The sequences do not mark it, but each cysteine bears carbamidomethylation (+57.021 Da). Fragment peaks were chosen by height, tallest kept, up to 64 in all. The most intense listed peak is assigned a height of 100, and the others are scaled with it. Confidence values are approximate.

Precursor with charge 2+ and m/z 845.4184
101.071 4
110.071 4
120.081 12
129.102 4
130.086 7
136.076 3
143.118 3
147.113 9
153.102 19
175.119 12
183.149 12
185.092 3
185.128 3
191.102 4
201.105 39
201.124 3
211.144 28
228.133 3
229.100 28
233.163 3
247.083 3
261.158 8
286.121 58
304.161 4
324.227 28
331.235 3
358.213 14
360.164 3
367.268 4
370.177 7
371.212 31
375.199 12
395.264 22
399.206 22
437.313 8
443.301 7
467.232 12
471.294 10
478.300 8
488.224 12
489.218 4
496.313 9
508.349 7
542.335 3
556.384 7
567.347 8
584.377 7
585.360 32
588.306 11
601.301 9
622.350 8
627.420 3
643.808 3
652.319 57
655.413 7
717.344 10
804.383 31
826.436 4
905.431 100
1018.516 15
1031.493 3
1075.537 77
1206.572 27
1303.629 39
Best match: CLIPMGITSENVAER - 99%
Molecular formula: C70H120N20O24S2
Monoisotopic mass: 1688.8226 Da
Precursor mass error: -0.2 ppm
Intensity explained: 64%
Bonds covered: 11 of 14
Source protein: 3-ketoacyl-CoA thiolase, peroxisomal (ACAA1, P09110)
Protein positions: 177-191
Protein's organism: Homo sapiens
Observed mass: 1688.822 Da
Order not shown by the fragments: C1-I3, N11-V12
Explained peaks:
  905.431 y8
  1075.537 y10
  286.121 int(PMG)
  652.319 y12²⁺
  1303.629 y12
  201.105 int(PM-CO)
  804.383 y7
  324.227 int(LIP)
  211.144 int(IP)
  229.100 int(PM)
  1206.572 y11
  399.206 int(IPMG)
  1018.516 y9
  175.119 y1
  183.149 int(IP-CO)
  375.199 y3
  588.306 y5
  717.344 y6
  304.161 y2
  643.808 y12-NH3²⁺

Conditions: The sample originates from Homo sapiens. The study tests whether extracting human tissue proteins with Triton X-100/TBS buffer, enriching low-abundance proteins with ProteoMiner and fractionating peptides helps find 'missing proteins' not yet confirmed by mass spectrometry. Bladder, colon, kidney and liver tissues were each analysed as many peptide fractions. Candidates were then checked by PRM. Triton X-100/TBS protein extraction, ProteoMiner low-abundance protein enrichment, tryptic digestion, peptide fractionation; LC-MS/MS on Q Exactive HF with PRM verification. Recorded for this sample: material: liver tissue; method: LC-MS/MS, Q Exactive HF. Spectra were acquired by HCD fragmentation.